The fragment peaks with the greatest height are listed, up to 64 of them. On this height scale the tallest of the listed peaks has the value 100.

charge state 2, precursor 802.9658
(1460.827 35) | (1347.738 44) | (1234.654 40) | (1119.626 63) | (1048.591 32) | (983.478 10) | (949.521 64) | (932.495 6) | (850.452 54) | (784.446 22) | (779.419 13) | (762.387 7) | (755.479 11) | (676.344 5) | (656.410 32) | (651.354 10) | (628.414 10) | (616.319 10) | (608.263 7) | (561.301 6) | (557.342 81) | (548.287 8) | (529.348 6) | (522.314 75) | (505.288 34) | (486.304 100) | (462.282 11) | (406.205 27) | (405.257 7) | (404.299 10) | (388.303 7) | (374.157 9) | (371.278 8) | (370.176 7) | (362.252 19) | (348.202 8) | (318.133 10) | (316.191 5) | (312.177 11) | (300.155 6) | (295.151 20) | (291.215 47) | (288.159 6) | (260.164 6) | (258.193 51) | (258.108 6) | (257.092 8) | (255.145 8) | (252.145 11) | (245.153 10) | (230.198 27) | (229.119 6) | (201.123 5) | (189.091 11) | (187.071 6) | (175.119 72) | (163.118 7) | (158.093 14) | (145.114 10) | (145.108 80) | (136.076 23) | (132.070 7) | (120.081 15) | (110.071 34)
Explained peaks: 110.071 immonium H, 145.108 cleaved tag, 158.093 y_1-NH3, 175.119 y_1, 187.071 int DA, 201.123 int LD-CO, 229.119 int LD, 230.198 a_1, 258.108 int QE, 258.193 b_1, 295.151 y_2-NH3, 300.155 int LDA, 312.177 y_2, 348.202 int PLH, 371.278 b_2, 486.304 b_3, 505.288 y_4-NH3, 522.314 y_4, 529.348 a_4, 557.342 b_4, 628.414 a_5, 651.354 y_5, 656.410 b_5, 755.479 b_6, 762.387 y_6-NH3, 779.419 y_6, 850.452 y_7, 932.495 y_8-NH3, 949.521 y_8, 1048.591 y_9, 1119.626 y_10, 1234.654 y_11, 1347.738 y_12
Plausible peptides:
- (itraq4)-ILDAVVAQEPLHR, 99%
Mods: an iTRAQ 4-plex tag on the N-terminus; Formula: C69[13C]3H121N20[15N]O20; Calculated mass: 1603.9168 Da; Intensity explained: 73%; Cleavages seen: 11 of 12; Precursor neutral mass: 1603.917 Da; Residues whose order the peaks leave open: P10-L11

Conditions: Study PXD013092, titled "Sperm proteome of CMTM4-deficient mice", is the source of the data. The sample was prepared from Mus musculus. Conditions of this sample: material: sperm; itraq mix: Cmtm4 knockout and wild type. Proteolytic enzyme: trypsin. For these measurements the instrument was Q Exactive.